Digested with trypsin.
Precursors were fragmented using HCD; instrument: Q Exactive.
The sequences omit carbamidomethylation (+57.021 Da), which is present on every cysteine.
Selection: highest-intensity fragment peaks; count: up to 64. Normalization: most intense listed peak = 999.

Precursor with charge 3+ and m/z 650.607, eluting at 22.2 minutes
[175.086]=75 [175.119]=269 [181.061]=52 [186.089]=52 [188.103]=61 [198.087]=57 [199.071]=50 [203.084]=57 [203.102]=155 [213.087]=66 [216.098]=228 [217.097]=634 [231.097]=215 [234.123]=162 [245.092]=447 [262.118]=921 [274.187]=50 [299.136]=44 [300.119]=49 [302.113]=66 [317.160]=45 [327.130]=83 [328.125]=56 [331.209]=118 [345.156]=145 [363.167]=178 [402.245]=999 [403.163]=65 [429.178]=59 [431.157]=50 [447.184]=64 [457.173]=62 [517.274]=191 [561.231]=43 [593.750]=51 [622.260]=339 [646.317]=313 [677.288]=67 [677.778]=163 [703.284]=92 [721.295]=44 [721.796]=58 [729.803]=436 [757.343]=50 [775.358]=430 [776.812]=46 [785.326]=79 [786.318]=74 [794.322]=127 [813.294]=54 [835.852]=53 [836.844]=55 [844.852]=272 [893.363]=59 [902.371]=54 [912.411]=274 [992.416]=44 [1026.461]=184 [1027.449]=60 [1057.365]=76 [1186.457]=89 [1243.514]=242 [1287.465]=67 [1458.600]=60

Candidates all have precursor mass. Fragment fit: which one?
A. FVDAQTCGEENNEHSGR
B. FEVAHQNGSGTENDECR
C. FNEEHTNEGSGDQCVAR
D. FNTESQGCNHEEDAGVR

Answer: D, FNTESQGCNHEEDAGVR.

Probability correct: 99%
Marked peaks: y1 175.119, internal QG 186.089, internal NT-CO 188.103, internal NT-H2O 198.087, internal TE-CO 203.102, internal TE-H2O 213.087, internal NT 216.098, internal TE 231.097, a2 234.123, b2-NH3 245.092, b2 262.118, y2 274.187, y3 331.209, b3-H2O 345.156, b3 363.167, y4 402.245, y5 517.274, b5-H2O 561.231, y10++ 593.750, y11++ 622.260, y6 646.317, y12-H2O++ 677.288, y12-NH3++ 677.778, y13-NH3++ 721.295, y13-NH3++ isotope 721.796, y13++ 729.803, y7-H2O 757.343, y7 775.358, y14-H2O++ 785.326, y14++ 794.322, y15-H2O++ 835.852, y15++ 844.852, y16-NH3++ 893.363, y8 912.411, y9 1026.461, y11 1243.514, b11-NH3 1287.465, y13 1458.600